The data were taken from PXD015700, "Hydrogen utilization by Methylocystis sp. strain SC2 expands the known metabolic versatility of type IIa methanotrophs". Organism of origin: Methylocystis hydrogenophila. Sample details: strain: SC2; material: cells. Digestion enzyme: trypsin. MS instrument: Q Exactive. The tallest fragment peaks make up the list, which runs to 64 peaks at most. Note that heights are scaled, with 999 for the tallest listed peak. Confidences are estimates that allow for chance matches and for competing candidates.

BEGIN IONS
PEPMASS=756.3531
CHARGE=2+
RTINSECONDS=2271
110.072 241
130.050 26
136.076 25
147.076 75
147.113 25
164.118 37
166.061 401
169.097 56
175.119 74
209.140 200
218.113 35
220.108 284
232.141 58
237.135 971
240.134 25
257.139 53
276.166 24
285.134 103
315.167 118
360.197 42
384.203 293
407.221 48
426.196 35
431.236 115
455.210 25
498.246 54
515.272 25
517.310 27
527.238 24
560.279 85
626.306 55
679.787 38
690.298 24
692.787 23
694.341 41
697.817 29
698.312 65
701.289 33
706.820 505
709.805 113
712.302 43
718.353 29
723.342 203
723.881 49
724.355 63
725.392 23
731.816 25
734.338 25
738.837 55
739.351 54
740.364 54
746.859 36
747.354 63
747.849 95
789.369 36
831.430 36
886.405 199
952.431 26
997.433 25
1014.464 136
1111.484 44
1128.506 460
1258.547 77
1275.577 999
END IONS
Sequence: VHFNQYYEAQGR
Estimated confidence: very strong
Competing matches: -
Modifications: none | Molecular formula: C68H94N20O20 | Precursor error: -2.4 ppm | Order taken from the database: none
Peak labels: 175.119 [y1]; 232.141 [y2]; 360.197 [y3]; 431.236 [y4]; 560.279 [y5]; 723.342 [y6]; 886.405 [y7]; 1014.464 [y8]; 1128.506 [y9]; 1275.577 [y10]; 706.820 [y11 2+]; 237.135 [b2]; 384.203 [b3]; 498.246 [b4]; 626.306 [b5]; 789.369 [b6]; 952.431 [b7]; 997.433 [y8-NH3]; 1111.484 [y9-NH3]; 1258.547 [y10-NH3]; 697.817 [y11-H2O 2+]; 698.312 [y11-NH3 2+]; 209.140 [a2]; 747.354 [precursor-H2O 2+]; 747.849 [precursor-NH3 2+]; 257.139 [HF-CO internal]; 285.134 [HF internal]; 527.238 [HFNQ internal]; 110.072 [Imm-H]; 136.076 [Imm-Y]